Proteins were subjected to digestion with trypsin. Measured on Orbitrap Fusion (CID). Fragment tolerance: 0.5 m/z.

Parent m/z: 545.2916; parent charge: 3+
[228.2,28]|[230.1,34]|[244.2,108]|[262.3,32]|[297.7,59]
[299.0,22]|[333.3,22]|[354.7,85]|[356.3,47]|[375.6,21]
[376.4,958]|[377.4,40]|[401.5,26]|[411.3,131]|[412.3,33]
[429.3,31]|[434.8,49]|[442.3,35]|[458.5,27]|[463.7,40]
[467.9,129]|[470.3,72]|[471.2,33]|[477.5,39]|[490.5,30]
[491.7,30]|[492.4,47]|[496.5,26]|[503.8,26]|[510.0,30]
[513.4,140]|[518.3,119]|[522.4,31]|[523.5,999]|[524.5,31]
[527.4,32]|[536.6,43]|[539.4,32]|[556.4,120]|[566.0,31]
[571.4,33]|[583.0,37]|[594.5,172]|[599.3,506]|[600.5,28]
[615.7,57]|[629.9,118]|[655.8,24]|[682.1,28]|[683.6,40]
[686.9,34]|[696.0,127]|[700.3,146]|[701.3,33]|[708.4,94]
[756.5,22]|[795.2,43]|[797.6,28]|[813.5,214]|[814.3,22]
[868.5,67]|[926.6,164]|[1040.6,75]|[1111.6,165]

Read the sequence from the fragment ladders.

Precursor record: m/z 545.2916 | charge 3+ | neutral mass 1632.853 Da.

y series, read from the C-terminus, beginning at water plus a proton (19.018):
y1 376.4: +357.4 = K(+229.16)
y2 523.5: +147.1 = F
y3 594.5: +71.0 = A
y4 708.4: +113.9 = N
Step from the last y ion to MH+: 925.5 = unidentified residues

Stepping through the b ions from the N-terminus, beginning from a proton (1.007):
b? 244.2: +243.2 = a mass that would fit D + Q, or E + N, or G + W, or R + S
b? 470.3: +226.1 = a mass that would fit E + P, or L/I + L/I
b? 599.3: +129.0 = E
b? 700.3: +101.0 = T
b? 813.5: +113.2 = L/I
b? 926.6: +113.1 = L/I
b? 1040.6: +114.0 = N
b? 1111.6: +71.0 = A
Subtract the last b ion from the whole peptide (MH+, less water): 504.2 = a mass that would fit F + K(+229.16), or K(+229.16) + M(+15.99)

These steps get as far as [gap 243.2][gap 226.1]ETLLNAFK[TMT6plex], leaving the gaps open. Leu and Ile weigh the same, so both are written L.

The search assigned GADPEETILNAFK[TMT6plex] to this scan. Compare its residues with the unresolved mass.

243.2 = GAD (calculated 243.086)
226.1 = PE (calculated 226.095)
Whole peptide: calculated 1632.856 Da, measured 1632.853.

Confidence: 99%
Fragment matches:
376.4: y_1
523.5: y_2
262.3: y_2^2
594.5: y_3
297.7: y_3^2
708.4: y_4
354.7: y_4^2
411.3: y_5^2
467.9: y_6^2
518.3: y_7^2
583.0: y_8^2
696.0: y_10^2
244.2: b_3
470.3: b_5
599.3: b_6
700.3: b_7
813.5: b_8
926.6: b_9
1040.6: b_10
1111.6: b_11
556.4: b_11^2
629.9: b_12^2
442.3: a_5
377.4: y_1 iso1
524.5: y_2 iso1
600.5: b_6 iso1
701.3: b_7 iso1